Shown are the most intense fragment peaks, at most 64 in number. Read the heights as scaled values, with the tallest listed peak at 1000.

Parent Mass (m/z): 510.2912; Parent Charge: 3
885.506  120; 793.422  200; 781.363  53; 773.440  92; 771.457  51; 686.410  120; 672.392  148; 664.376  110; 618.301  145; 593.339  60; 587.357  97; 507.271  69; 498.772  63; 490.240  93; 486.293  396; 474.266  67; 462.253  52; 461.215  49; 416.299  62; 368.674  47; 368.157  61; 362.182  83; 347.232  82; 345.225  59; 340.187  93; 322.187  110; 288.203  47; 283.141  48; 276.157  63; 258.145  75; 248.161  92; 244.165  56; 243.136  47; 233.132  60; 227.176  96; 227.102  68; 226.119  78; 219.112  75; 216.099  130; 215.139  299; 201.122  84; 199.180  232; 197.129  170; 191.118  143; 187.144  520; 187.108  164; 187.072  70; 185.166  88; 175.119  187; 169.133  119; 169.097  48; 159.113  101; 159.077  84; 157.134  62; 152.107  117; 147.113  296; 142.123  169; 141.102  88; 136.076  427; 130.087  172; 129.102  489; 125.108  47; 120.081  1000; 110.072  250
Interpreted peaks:
  147.113 y1 +K
  276.157 y2 +E
  486.293 y4 +PL
  672.392 y5 +K(cm)
  771.457 y6 +V
  885.506 y7 +N
  215.139 b2 +LT
  129.102 y1-18
  130.087 y1-17
  258.145 y2-18
  498.772 y8-17^2
  197.129 b2-18
  187.144 a2
  340.187 int. PLE
ID: LTLTSQNVK(cm)PLEK, 75%
Observed mass: 1527.852 Da

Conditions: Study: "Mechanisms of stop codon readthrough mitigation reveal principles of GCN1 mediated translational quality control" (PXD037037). Organisms in this study: Caenorhabditis elegans and Homo sapiens. For digestion, trypsin was used. Instrument: Q Exactive HF; fragmentation: HCD.